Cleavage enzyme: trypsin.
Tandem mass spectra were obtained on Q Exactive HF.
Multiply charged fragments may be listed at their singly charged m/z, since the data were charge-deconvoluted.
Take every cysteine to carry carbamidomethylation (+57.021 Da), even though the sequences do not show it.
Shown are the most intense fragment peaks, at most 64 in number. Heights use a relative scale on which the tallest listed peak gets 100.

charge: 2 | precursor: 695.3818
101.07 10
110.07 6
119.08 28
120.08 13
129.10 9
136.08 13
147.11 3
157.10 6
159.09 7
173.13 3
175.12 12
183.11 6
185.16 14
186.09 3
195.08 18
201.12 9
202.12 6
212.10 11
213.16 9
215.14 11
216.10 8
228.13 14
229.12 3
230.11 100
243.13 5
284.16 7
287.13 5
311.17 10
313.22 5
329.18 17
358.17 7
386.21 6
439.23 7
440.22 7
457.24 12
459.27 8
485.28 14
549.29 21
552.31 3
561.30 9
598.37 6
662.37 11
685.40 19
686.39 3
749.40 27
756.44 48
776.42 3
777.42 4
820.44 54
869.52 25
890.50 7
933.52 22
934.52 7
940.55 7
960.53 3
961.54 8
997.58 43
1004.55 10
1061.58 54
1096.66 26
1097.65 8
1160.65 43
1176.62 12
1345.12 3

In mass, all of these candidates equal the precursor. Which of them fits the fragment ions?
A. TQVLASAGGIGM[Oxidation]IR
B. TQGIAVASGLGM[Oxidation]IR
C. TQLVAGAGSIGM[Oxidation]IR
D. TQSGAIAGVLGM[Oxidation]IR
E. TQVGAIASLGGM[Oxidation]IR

The answer is E, TQVGAIASLGGM[Oxidation]IR.

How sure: 0.99
Assigned peaks: Imm-Q (101.07), int VG-28 (129.10), int VG (157.10), int SL-28 (173.13), y1 (175.12), int SL-18 (183.11), int SL (201.12), a2 (202.12), b2-18 (212.10), int QV (228.13), b2 (230.11), b3-18 (311.17), b3 (329.18), b4 (386.21), b5-18 (439.23), b5-17 (440.22), b5 (457.24), y5-64 (485.28), y5 (549.29), b6-18 (552.31), y6-64 (598.37), y6 (662.37), y7-64 (685.40), y7 (749.40), y8-64 (756.44), y8 (820.44), y9-64 (869.52), y9 (933.52), y10-64 (940.55), y11-64 (997.58), y10 (1004.55), y11 (1061.58), y12 (1160.65)